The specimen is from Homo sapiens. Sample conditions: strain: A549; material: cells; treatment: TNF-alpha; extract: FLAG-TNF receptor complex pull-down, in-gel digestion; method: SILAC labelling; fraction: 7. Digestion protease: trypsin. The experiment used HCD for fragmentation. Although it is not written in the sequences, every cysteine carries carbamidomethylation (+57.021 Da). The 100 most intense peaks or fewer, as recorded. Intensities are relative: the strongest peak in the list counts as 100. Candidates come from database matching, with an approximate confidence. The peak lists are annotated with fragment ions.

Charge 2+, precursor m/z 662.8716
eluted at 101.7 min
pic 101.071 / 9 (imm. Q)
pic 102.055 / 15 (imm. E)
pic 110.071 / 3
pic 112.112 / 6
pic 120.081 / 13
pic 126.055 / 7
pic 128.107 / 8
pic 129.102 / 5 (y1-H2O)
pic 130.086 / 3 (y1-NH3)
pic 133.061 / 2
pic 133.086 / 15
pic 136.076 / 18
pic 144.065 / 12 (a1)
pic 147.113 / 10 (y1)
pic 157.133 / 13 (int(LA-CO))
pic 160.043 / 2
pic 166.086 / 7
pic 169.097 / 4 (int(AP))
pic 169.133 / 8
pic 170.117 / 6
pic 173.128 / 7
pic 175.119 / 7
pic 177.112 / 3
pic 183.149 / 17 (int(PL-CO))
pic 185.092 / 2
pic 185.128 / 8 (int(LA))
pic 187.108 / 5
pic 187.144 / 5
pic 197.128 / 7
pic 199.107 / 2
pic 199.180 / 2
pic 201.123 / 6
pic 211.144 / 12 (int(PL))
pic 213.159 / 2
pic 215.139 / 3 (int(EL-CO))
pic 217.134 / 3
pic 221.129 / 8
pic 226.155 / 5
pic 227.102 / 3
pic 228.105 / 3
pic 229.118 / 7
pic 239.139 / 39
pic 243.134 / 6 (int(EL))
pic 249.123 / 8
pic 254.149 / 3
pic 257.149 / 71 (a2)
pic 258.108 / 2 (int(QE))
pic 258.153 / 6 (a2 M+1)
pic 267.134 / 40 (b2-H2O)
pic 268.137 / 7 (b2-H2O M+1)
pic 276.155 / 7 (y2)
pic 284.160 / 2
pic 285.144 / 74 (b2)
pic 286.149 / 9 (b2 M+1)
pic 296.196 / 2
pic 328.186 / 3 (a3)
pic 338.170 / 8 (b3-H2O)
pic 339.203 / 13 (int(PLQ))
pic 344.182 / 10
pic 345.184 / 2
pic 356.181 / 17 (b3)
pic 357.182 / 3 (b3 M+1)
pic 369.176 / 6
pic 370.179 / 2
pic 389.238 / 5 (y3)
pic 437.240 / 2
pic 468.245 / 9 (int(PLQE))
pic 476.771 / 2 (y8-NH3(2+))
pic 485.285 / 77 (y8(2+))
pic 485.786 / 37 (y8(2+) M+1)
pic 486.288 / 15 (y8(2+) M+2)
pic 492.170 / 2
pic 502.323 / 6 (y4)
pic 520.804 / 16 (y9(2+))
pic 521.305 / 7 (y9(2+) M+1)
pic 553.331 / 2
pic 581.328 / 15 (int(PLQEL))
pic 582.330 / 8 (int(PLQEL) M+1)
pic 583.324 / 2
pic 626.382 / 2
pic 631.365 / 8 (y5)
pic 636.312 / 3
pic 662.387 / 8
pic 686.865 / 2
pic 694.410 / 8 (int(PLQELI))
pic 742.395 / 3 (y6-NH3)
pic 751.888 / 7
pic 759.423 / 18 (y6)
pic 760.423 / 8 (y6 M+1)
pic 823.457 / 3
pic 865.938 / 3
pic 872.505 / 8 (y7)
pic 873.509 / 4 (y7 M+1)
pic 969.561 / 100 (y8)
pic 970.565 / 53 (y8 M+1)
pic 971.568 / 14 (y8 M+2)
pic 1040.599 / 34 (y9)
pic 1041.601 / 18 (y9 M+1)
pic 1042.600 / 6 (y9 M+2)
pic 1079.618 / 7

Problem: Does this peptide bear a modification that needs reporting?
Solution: Yes. The peptide carries the following: acetylation on the N-terminus.

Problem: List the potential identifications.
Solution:
1. [Acetyl]-ELAPLQELIEK [99%]